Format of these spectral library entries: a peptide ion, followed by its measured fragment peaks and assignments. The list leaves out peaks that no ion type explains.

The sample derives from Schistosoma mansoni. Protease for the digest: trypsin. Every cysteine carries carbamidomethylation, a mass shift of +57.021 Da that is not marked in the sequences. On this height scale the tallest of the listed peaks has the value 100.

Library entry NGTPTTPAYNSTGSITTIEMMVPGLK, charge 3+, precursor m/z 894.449
187.14 → 6 (int. IT-CO)
197.13 → 4 (int. VP)
199.11 → 3 (int. TP)
201.12 → 1 (int. SI)
215.14 → 5 (int. IT)
243.13 → 2 (int. IE)
255.11 → 2 (b3-H2O)
256.09 → 4 (b3-NH3)
260.20 → 2 (y2)
261.09 → 3 (int. EM)
268.17 → 8 (int. PGL)
273.12 → 9 (b3)
282.15 → 10 (int. TPT-H2O)
300.16 → 3 (int. TPT)
317.22 → 4 (y3)
414.27 → 100 (y4)
513.34 → 16 (y5)
554.26 → 4 (b6-H2O)
572.27 → 3 (b6)
631.31 → 4 (int. PTTPAY)
644.38 → 7 (y6)
775.42 → 16 (y7)
904.46 → 25 (y8)
1017.55 → 5 (y9)
1118.59 → 6 (y10)
1219.64 → 8 (y11)
1331.58 → 4 (b14-H2O)
1476.77 → 3 (y14)
Conf.: good, 90%

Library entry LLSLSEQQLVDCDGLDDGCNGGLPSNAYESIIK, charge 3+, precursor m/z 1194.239
260.20 → 3 (y2)
276.06 → 2 (int. DC)
296.20 → 3 (b3-H2O)
299.14 → 1 (int. PSN)
314.21 → 2 (b3)
333.09 → 2 (int. CDG)
345.14 → 2 (int. SEQ)
370.17 → 3 (int. PSNA)
409.28 → 2 (b4-H2O)
460.31 → 7 (y4)
533.24 → 1 (int. PSNAY)
589.35 → 4 (y5)
662.28 → 4 (int. PSNAYE)
752.42 → 4 (y6)
753.42 → 3 (b7-H2O)
771.42 → 2 (b7)
823.46 → 4 (y7)
881.47 → 4 (b8-H2O)
882.46 → 1 (b8-NH3)
899.48 → 5 (b8)
937.49 → 5 (y8)
994.55 → 3 (b9-H2O)
1012.57 → 6 (b9)
1024.53 → 6 (y9)
1104.57 → 2 (y10-NH3)
1121.58 → 100 (y10)
1234.66 → 3 (y11)
1291.68 → 4 (y12)
1348.71 → 11 (y13)
1462.74 → 6 (y14)
Conf.: good, 90%

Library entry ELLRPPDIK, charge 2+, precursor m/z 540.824
84.04 → 14 (imm E-H2O)
84.08 → 34 (imm K-NH3)
86.10 → 100 (imm L/I)
88.04 → 6 (imm D)
102.06 → 10 (a1)
112.09 → 4 (imm R-NH3)
129.10 → 39 (y1-H2O)
130.09 → 20 (y1-NH3)
147.11 → 30 (y1)
215.14 → 11 (a2)
243.13 → 5 (b2)
260.20 → 14 (y2)
310.14 → 5 (int. PPD)
326.17 → 3 (int. PDI)
466.24 → 1 (int. RPPD)
494.31 → 2 (b4-H2O)
512.32 → 5 (b4)
552.30 → 1 (y5-NH3)
569.33 → 2 (y5)
803.44 → 5 (b7-H2O)
821.45 → 27 (b7)
838.51 → 2 (y7)
Conf.: good, 95%